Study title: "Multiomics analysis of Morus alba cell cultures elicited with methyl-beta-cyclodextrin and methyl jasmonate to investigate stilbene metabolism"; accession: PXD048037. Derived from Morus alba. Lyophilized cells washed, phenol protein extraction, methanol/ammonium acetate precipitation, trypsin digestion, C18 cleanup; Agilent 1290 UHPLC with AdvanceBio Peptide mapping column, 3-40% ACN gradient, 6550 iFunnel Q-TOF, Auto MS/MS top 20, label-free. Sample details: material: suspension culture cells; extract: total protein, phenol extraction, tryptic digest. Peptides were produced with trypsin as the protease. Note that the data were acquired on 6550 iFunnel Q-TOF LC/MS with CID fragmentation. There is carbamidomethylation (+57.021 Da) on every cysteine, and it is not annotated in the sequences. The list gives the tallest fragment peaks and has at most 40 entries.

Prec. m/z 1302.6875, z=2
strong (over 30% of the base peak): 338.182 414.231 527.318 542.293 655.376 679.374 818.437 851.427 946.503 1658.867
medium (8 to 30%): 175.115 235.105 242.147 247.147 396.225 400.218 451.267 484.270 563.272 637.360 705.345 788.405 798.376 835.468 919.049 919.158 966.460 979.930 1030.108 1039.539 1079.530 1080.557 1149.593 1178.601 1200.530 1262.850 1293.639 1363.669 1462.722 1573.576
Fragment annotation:
ion	m/z
y2+	338.182
b5-H2O+	396.225
int(SALQ)	400.218
b5+	414.231
y3+	451.267
b6+	527.318
b7-H2O+	637.360
b7+	655.376
y5+	679.374
b8+	818.437
y7+	851.427
b9+	946.503
y8+	966.460
y18++	1039.539
y9+	1079.530
y10+	1178.601
y12+	1363.669
y15+	1658.867
Leading candidate: AAISALQYQPVVNAVIDGDDIIYR (confident)
Mods: none | Chemical formula: C117H186N30O37 | Mass error: +0.4 ppm | Share of listed intensity explained: 59% | From protein: dihydrolipoyllysine-residue succinyltransferase (L484_011938, W9R4B7) | Order taken from the database: A1-A5, P10-V12, N13-A14, G18-D19, D20-I21, Y23-R24